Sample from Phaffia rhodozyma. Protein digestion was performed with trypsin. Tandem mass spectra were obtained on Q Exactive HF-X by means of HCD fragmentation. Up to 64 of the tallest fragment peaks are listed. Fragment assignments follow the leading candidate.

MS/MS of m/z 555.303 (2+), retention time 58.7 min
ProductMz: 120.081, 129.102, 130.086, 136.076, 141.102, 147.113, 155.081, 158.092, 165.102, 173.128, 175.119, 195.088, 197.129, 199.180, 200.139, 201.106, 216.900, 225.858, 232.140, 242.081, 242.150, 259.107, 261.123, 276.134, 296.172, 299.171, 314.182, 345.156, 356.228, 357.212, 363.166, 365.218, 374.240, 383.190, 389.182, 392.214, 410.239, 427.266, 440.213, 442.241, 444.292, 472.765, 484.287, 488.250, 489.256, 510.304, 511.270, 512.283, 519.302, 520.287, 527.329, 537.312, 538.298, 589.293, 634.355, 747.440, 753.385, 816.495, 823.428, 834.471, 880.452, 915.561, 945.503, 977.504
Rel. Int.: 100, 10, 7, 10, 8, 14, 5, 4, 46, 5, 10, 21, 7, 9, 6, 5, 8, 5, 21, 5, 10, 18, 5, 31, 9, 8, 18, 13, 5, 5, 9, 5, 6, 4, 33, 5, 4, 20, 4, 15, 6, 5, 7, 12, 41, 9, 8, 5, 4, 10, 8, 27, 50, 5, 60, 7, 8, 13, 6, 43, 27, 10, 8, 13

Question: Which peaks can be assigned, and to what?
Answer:
ion	m/z
y1	147.113
y3	374.240
y5	634.355
y6	747.440
y7	834.471
b2	276.134
b3	363.166
y1-H2O	129.102
y1-NH3	130.086
y3-H2O	356.228
y3-NH3	357.212
y8-NH3	945.503
y8-H2O++	472.765
b2-NH3	259.107
b3-H2O	345.156
int. PY	261.123
int. PYQ	389.182
int. PYQV	488.250
imm. F	120.081
imm. Y	136.076

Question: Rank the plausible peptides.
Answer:
1) FQSLPYQVK	very high, 99%